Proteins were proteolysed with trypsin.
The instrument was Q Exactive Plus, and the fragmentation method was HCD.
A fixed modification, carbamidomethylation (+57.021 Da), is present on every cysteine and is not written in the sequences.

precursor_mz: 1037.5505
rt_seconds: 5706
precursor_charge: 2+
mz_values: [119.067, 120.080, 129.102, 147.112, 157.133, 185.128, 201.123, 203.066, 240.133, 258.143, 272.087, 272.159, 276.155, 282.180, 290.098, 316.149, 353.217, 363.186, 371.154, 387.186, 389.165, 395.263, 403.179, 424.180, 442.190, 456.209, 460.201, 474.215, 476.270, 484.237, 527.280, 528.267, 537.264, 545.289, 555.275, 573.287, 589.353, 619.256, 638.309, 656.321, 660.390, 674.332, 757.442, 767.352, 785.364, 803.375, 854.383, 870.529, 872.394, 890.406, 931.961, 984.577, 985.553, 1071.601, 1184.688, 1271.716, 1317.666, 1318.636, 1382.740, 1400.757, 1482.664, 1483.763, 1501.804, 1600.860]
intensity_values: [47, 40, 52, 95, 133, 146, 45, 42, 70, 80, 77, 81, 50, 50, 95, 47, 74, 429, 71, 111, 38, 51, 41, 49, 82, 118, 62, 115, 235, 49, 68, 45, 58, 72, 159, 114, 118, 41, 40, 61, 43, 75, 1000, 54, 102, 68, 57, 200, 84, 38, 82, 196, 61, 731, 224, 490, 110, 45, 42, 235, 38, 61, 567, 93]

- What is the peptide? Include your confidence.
  - ALSDSVTESISNLPALLSEK (0.99)

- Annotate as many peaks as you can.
  129.10 y1-H2O; 147.11 y1; 157.13 a2; 185.13 b2; 201.12 LS internal; 203.07 SD internal; 258.14 y2-H2O; 272.09 SDS-H2O internal; 272.16 b3; 276.16 y2; 282.18 LPA internal; 290.10 SDS internal; 316.15 LSD internal; 363.19 y3; 387.19 b4; 389.17 SDSV internal; 395.26 LPAL internal; 403.18 LSDS internal; 456.21 b5-H2O; 474.22 b5; 476.27 y4; 545.29 a6; 555.28 b6-H2O; 573.29 b6; 589.35 y5; 656.32 b7-H2O; 660.39 y6; 674.33 b7; 757.44 y7; 785.36 b8-H2O; 803.38 b8; 870.53 y8; 872.39 b9-H2O; 890.41 b9; 984.58 y9; 1071.60 y10; 1184.69 y11; 1271.72 y12; 1382.74 y13-H2O; 1400.76 y13; 1501.80 y14; 1600.86 y15

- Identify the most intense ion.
  Identity of m/z 757.442: y7 - the last 7 residues (PALLSEK), charge 1+.